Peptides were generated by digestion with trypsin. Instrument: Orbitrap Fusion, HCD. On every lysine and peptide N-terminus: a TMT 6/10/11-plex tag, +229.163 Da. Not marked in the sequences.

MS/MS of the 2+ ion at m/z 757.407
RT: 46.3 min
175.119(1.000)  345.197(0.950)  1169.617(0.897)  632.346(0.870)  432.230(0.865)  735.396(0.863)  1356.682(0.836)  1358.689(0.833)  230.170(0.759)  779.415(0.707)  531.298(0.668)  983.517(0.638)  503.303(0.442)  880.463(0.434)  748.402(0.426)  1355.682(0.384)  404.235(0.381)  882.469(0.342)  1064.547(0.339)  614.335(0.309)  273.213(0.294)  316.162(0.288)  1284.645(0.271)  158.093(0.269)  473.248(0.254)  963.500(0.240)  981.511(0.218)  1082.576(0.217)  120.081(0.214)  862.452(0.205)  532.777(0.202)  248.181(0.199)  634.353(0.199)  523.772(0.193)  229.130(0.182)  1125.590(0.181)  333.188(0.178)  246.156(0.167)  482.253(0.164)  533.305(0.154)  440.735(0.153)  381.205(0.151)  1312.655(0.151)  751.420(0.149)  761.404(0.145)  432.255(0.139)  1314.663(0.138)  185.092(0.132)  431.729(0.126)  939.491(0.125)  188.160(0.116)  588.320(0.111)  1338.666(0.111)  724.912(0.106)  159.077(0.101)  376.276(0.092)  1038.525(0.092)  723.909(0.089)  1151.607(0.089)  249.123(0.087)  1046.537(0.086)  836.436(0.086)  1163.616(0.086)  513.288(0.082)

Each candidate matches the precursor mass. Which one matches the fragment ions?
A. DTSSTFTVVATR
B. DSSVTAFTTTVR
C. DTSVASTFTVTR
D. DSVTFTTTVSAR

Best fit: D
The number of matched b and y ions is 3 for A, 6 for B, 6 for C and 17 for D.

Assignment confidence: confident
Fragment assignments: 120.081 imm. F, 158.093 y1-NH3, 159.077 int SA, 175.119 y1, 229.130 y2-NH3, 230.170 whole tag, 246.156 y2, 249.123 int TF, 316.162 y3-NH3, 333.188 y3, 345.197 b1, 404.235 a2, 432.230 b2, 432.255 y4, 503.303 a3, 513.288 b3-H2O, 531.298 b3, 533.305 y5, 614.335 b4-H2O, 632.346 b4, 634.353 y6, 735.396 y7, 748.402 precursor-H2O^2, 751.420 a5, 761.404 b5-H2O, 779.415 b5, 862.452 b6-H2O, 880.463 b6, 882.469 y8, 963.500 b7-H2O, 981.511 b7, 983.517 y9, 1064.547 b8-H2O, 1151.607 y11-H2O, 1163.616 b9-H2O, 1169.617 y11